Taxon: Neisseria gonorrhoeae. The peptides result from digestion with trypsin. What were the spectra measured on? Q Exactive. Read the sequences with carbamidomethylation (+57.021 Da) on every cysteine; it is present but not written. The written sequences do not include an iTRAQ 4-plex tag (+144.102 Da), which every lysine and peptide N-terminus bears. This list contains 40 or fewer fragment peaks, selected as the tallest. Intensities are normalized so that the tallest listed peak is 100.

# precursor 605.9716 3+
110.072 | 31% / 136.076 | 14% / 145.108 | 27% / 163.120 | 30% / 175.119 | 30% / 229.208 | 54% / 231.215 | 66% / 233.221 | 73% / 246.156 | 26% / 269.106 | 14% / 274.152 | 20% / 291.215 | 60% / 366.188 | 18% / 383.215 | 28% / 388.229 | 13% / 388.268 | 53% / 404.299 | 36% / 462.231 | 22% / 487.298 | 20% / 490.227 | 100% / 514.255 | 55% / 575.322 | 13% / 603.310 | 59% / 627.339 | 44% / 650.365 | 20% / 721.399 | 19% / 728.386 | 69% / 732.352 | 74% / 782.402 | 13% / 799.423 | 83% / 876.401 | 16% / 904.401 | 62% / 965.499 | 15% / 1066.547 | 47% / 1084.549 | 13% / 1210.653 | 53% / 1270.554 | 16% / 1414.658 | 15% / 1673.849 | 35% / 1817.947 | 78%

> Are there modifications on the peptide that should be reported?
Yes, list deamidation on N6.

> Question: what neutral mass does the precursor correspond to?
In daltons, 1814.893, from (m/z − 1.00728) × 3.

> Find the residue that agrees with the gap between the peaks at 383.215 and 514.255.
Subtraction gives 131.040, which matches the residue mass of methionine (M) (131.040).

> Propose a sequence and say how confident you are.
ESELEN[Deamidated]GIATLMHAR
Conf.: good, 90%
Next best: none

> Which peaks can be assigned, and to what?
mz,ion
110.072,Imm-H
145.108,cleaved tag
175.119,y1
246.156,y2
269.106,MH internal
274.152,b1
366.188,y3-NH3
383.215,y3
462.231,a3
490.227,b3
514.255,y4
603.310,b4
627.339,y5
728.386,y6
732.352,b5
782.402,y7-NH3
799.423,y7
876.401,a7
904.401,b7
1066.547,y10-H2O
1084.549,y10

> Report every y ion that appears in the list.
y1, y2, y3, y4, y5, y6, y7 and y10.

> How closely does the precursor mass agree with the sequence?
Against the calculated m/z of 605.9724, the error is -1.4 ppm.

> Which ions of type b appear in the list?
b1, b3, b4, b5 and b7.

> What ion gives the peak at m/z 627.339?
m/z 627.339 represents y5, namely the last 5 residues (LMHAR), charge 1+.